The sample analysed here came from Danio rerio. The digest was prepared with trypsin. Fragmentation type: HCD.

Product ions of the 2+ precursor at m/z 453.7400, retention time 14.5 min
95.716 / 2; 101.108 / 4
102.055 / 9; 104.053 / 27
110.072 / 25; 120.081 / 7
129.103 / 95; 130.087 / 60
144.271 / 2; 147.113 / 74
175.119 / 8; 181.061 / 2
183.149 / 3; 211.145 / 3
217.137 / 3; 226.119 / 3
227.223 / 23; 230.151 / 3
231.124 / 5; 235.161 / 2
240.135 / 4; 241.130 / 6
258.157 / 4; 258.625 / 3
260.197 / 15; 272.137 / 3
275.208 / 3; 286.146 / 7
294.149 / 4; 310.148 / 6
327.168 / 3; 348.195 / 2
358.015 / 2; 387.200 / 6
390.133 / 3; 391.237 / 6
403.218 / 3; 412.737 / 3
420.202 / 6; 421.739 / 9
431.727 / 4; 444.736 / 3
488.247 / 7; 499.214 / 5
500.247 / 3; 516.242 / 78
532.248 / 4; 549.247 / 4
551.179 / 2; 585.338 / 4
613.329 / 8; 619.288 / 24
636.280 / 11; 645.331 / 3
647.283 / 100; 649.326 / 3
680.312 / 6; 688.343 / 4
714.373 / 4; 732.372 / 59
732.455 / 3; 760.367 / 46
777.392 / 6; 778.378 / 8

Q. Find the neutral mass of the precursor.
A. Taking the proton mass 1.00728 off the m/z and then multiplying by 2 gives 905.465 Da.

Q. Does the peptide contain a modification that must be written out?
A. No, there is none to report.

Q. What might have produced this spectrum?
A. TREEMLK
Probability correct: 99%
Other candidates: nothing close

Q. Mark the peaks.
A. 101.108 imm(K), 102.055 imm(E), 104.053 imm(M), 129.103 y1-H2O, 130.087 y1-NH3, 147.113 y1, 241.130 b2-NH3, 258.157 b2, 258.625 b4²⁺, 260.197 y2, 387.200 b3, 390.133 internal-EEM, 391.237 y3, 403.218 y6²⁺, 444.736 precursor-H2O²⁺, 488.247 a4, 499.214 b4-NH3, 516.242 b4, 619.288 a5, 647.283 b5, 649.326 y5, 732.372 a6, 760.367 b6

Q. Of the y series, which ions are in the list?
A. y1, y2, y3, y5 and y6.